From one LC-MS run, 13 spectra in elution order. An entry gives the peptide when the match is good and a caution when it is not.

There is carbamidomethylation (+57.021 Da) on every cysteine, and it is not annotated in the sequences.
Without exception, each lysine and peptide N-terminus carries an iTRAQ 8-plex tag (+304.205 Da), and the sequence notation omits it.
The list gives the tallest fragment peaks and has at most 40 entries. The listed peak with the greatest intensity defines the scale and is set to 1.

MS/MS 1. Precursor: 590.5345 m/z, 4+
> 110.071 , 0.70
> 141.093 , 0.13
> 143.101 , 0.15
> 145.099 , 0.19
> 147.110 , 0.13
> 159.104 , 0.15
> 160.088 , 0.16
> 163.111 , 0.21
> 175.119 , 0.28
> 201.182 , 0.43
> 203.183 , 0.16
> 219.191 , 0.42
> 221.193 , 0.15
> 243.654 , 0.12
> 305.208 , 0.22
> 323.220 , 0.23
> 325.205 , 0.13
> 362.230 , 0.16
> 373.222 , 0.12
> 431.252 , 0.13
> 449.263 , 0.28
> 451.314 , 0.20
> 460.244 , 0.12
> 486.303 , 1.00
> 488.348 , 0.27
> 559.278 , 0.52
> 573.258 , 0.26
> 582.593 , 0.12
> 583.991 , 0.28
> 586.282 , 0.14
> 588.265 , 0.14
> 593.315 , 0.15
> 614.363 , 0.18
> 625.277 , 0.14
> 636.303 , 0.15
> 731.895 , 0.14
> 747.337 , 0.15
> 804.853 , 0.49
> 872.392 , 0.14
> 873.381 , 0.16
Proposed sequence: unassigned

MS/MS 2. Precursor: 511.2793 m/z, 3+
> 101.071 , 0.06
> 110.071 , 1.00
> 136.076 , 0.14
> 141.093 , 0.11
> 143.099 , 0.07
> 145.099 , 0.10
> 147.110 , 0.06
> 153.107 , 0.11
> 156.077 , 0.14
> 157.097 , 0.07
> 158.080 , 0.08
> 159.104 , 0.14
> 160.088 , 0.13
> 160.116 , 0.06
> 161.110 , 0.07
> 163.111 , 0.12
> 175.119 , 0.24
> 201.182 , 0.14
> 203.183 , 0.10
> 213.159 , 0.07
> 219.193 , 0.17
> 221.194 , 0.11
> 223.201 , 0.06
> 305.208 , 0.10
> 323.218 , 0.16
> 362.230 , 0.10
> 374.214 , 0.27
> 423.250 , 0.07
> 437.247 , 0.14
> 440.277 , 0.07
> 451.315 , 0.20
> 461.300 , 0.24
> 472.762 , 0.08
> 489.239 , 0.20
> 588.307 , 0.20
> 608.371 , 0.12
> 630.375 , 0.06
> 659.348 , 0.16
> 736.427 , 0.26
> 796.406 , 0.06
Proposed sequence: GVFQHAVN(+0.98)GAAR
Est. probability: 0.99
Cleavages seen: 9 of 11
Interpreted peaks: imm. H = 110.07, y4 = 374.21, b4 = 736.43, b2 = 461.30, y1 = 175.12, y5 = 489.24, y6 = 588.31, y7 = 659.35, b5++ = 437.25, b3 = 608.37, b1 = 362.23, b6++ = 472.76, y8 = 796.41, imm. Q = 101.07

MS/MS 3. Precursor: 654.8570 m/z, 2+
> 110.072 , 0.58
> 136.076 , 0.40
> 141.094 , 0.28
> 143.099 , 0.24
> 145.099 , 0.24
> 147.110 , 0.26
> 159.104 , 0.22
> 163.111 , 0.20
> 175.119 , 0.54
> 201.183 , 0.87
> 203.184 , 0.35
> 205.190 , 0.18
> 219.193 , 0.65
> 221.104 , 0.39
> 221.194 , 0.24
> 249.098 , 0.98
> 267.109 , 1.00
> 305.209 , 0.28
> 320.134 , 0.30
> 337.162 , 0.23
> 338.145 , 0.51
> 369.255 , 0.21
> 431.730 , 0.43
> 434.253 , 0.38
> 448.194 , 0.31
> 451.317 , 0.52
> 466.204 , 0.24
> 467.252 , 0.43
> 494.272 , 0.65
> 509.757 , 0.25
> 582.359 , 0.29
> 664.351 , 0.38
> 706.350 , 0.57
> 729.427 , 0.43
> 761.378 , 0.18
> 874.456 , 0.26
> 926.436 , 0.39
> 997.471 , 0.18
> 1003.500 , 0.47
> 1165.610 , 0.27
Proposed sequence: ELMQVNNR selected as M+1
Est. probability: 0.55
Interpreted peaks: y1 = 175.12, b1 = 434.25, y7 = 874.46, y6 = 761.38

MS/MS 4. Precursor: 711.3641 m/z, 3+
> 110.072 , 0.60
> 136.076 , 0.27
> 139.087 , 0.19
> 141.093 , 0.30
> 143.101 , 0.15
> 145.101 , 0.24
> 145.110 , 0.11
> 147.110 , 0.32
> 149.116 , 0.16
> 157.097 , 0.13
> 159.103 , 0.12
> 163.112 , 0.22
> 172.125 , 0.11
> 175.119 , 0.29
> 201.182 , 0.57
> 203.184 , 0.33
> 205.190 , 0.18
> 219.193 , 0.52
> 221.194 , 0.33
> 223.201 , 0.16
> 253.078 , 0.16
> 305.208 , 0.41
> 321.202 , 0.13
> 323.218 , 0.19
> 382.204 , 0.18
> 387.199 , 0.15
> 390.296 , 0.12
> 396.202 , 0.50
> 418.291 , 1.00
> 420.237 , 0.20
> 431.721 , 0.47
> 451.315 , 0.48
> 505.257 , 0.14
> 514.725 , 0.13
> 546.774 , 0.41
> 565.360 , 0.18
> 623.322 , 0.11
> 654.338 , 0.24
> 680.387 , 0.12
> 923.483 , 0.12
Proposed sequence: DFSHAFTVNEN(+0.98)NK
Est. probability: 0.90
Alternative assignments: DFSHAFTVNENN(+0.98)K - 0.05
These differ only in where the modification sits.
Cleavages seen: 8 of 12
Interpreted peaks, assuming the first: imm. H = 110.07, b4++ = 396.20, y1 = 451.32, b5++ = 431.72, b7-H2O++ = 546.77, b3 = 654.34, b1 = 420.24, y2 = 565.36, b4-H2O++ = 387.20, b6++ = 505.26, y3 = 680.39

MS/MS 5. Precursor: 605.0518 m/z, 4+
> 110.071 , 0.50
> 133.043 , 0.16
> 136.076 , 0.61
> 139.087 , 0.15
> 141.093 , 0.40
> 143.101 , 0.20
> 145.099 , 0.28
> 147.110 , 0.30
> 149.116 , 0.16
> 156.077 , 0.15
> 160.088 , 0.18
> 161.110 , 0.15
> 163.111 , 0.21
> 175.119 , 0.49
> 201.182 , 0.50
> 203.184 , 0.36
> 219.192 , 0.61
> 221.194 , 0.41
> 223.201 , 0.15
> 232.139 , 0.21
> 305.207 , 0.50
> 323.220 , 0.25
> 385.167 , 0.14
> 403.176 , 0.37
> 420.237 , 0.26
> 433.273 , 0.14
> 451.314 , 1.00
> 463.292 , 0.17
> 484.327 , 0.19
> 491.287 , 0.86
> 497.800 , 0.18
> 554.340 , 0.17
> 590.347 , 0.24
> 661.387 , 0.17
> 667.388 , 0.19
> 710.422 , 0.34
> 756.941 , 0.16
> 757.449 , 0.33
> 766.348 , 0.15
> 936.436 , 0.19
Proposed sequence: DLGACDIYPQTIAHNPN(+0.98)GR
Est. probability: 0.40
Alternative assignments: DLGACDIYPQTIAHN(+0.98)PNGR - 0.05
These differ only in where the modification sits.
Interpreted peaks, assuming the first: imm. Y = 136.08, imm. H = 110.07, y1 = 175.12, b1 = 420.24, b3 = 590.35, y2 = 232.14, b6 = 936.44, b4 = 661.39, imm. C(cam) = 133.04, y7 = 766.35

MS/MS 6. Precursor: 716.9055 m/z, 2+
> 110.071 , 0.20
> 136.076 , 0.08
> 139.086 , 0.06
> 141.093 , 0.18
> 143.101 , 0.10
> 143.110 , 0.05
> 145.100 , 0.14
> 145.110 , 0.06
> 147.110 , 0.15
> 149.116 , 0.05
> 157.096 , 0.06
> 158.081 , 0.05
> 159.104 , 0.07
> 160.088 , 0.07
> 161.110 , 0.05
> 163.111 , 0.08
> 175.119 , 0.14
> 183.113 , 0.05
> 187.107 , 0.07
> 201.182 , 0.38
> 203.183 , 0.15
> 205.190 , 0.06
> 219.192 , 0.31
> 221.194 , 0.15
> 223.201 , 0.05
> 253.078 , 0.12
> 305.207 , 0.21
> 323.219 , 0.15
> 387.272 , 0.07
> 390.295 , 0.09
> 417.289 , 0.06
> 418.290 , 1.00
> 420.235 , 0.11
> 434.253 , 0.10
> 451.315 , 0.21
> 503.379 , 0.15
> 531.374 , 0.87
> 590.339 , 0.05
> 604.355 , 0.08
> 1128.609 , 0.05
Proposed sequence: none found

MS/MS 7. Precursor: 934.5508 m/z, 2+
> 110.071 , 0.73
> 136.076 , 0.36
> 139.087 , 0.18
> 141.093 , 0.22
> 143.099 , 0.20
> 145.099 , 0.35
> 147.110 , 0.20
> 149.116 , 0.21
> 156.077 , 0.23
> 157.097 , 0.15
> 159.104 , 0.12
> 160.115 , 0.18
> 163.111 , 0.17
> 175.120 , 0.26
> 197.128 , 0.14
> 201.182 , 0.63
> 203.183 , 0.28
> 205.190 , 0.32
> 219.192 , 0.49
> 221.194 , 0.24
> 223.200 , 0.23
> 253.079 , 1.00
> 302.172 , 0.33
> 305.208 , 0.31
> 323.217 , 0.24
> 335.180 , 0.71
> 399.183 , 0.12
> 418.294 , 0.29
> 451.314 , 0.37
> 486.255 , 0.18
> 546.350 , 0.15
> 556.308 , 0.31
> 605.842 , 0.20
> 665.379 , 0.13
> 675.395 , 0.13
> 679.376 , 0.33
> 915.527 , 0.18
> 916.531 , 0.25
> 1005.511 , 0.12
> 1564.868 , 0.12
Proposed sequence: LQELEINTATK
Est. probability: 0.30
Interpreted peaks: y1 = 451.31, b1 = 418.29, b2 = 546.35, b3 = 675.40

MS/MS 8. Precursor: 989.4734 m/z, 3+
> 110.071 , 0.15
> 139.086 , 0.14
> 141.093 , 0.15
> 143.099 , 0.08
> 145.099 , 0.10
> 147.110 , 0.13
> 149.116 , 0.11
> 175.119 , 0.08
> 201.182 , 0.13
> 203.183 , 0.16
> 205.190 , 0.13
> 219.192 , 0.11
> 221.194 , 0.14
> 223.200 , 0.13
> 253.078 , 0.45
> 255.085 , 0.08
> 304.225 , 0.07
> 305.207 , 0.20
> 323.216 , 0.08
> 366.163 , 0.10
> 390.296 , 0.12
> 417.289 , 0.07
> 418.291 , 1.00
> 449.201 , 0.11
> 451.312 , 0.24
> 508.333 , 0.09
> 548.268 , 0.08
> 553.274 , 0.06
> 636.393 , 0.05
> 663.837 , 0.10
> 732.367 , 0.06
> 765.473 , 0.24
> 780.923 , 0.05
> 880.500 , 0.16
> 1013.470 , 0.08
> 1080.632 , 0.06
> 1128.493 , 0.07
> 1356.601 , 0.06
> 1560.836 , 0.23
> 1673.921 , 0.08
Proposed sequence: SFVGIHEHDHFLDDM(+15.99)SLEAYQR
Est. probability: 0.90
Cleavages seen: 6 of 21; Termini: one end was not made by the enzyme
Interpreted peaks: imm. H = 110.07, b9++ = 663.84, y8 = 1013.47, y1 = 175.12, y9 = 1128.49, b10++ = 732.37, y11 = 1356.60

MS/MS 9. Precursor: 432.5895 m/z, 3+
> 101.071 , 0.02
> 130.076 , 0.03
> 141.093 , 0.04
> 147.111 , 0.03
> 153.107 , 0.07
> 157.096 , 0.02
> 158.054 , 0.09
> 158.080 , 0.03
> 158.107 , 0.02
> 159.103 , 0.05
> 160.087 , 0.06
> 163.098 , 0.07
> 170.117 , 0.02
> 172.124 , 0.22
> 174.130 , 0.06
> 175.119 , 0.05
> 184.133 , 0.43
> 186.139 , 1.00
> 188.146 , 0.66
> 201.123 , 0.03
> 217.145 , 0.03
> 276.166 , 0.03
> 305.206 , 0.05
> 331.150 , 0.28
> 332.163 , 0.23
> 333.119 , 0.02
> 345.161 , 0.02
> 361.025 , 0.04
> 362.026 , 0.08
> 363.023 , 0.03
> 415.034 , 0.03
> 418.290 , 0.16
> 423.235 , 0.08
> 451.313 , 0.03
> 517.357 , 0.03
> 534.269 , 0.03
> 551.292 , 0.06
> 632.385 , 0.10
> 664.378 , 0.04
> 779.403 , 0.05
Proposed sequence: LVDLQFTR
Est. probability: 0.90
Cleavages seen: 7 of 7; Termini: one end was not made by the enzyme
Interpreted peaks: b1 = 418.29, b3 = 632.39, y3 = 423.24, y4 = 551.29, y1 = 175.12, y6 = 779.40, y5 = 664.38, b2 = 517.36, y4-NH3 = 534.27, y2 = 276.17, imm. Q = 101.07

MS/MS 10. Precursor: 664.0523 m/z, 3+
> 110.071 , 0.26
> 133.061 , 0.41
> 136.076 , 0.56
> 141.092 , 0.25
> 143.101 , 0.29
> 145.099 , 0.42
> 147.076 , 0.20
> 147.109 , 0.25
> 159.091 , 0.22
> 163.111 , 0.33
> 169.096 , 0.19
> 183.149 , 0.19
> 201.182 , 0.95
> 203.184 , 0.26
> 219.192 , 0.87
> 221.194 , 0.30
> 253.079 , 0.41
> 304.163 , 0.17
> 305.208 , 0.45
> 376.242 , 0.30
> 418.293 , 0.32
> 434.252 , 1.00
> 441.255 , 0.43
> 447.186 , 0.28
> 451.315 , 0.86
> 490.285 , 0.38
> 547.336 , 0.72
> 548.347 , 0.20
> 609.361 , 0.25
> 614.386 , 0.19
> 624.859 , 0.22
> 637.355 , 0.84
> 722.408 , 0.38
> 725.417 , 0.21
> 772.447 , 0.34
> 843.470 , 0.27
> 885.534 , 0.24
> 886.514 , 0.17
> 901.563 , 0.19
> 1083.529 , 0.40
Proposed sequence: EIPGAIILDQYK plus a sodium ion in place of a proton (+21.982 Da), site not determined
Est. probability: 0.90
Interpreted peaks: b1 = 434.25, y1 = 451.32, b2 = 547.34, imm. Y = 136.08, y10++ = 722.41, b5 = 772.45, b6 = 885.53, y3-NH3 = 725.42, y2 = 614.39

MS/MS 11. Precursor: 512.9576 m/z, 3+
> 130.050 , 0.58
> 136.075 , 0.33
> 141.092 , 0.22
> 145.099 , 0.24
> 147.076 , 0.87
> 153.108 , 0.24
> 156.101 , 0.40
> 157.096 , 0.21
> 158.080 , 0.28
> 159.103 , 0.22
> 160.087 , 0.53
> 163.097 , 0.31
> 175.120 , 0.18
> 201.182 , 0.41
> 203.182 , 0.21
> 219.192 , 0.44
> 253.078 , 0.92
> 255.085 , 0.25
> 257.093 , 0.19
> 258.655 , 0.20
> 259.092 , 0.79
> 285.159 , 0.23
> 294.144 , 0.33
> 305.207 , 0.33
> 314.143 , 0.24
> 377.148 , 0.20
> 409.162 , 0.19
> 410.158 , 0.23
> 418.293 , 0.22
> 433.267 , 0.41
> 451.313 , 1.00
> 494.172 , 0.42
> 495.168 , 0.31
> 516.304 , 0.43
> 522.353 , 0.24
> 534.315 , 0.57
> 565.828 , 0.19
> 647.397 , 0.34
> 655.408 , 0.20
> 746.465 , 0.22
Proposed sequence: QTIVAGANALFQ
Est. probability: 0.99
Cleavages seen: 6 of 11; Termini: one end was not made by the enzyme
Interpreted peaks: y1 = 147.08, y1-NH3 = 130.05, b2 = 534.32, b2-H2O = 516.30, b1 = 433.27, b3 = 647.40, y2 = 294.14, internal AGAN = 314.14, b4 = 746.47

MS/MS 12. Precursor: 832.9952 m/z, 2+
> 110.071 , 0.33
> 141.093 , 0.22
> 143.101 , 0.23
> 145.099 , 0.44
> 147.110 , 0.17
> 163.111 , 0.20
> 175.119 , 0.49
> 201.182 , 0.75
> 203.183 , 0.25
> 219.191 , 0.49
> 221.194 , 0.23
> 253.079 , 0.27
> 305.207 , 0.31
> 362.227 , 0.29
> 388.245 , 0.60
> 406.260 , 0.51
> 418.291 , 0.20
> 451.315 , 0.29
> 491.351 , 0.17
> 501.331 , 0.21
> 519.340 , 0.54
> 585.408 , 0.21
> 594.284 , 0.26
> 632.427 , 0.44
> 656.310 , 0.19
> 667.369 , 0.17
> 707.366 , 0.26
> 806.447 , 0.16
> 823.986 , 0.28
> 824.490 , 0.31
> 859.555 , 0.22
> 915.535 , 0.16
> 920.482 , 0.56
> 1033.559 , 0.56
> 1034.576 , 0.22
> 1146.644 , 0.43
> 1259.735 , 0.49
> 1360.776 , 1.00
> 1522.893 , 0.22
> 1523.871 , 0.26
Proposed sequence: TLLINVISTSSGR
Est. probability: 0.99
Cleavages seen: 8 of 12; Termini: one end was not made by the enzyme
Interpreted peaks: y10 = 1033.56, y9 = 920.48, b2 = 519.34, b1 = 406.26, y12 = 1259.74, y1 = 175.12, b3 = 632.43, y11 = 1146.64, parent-NH3++ = 824.49, parent-H2O++ = 823.99, y6 = 594.28, y7 = 707.37, b5 = 859.56, b2-H2O = 501.33, a2 = 491.35

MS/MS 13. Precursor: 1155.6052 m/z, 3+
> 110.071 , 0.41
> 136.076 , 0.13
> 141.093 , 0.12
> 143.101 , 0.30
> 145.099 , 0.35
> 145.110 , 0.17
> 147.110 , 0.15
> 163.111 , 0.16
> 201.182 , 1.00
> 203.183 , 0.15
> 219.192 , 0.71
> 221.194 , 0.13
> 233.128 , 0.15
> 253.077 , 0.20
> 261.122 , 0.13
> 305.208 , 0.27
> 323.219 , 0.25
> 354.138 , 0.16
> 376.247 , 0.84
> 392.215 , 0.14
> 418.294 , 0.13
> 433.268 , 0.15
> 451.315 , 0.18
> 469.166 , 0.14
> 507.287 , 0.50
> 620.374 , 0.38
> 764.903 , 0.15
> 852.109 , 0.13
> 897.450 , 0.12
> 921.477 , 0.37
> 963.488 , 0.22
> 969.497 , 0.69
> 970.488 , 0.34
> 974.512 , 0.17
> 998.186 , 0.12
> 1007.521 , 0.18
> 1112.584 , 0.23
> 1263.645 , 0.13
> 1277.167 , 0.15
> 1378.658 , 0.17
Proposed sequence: AMLWDLNDDKHLYTLDHTDIINSL
Est. probability: 0.90
Cleavages seen: 9 of 23; Termini: one end was not made by the enzyme
Interpreted peaks: b1 = 376.25, b2 = 507.29, imm. H = 110.07, b3 = 620.37, b5 = 921.48, b13++ = 1112.58, b11++ = 974.51, b9 = 1378.66, internal DHT = 354.14, b16++ = 1277.17, internal DHTD = 469.17, b8 = 1263.65, imm. Y = 136.08

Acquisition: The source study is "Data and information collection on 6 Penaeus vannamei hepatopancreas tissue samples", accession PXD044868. Origin (species): Penaeus vannamei. Recorded for this sample: material: hepatopancreas; treatment: white spot syndrome virus infection; time: 12 h post infection. Proteins were cut into peptides with trypsin. Instrument | Q Exactive HF.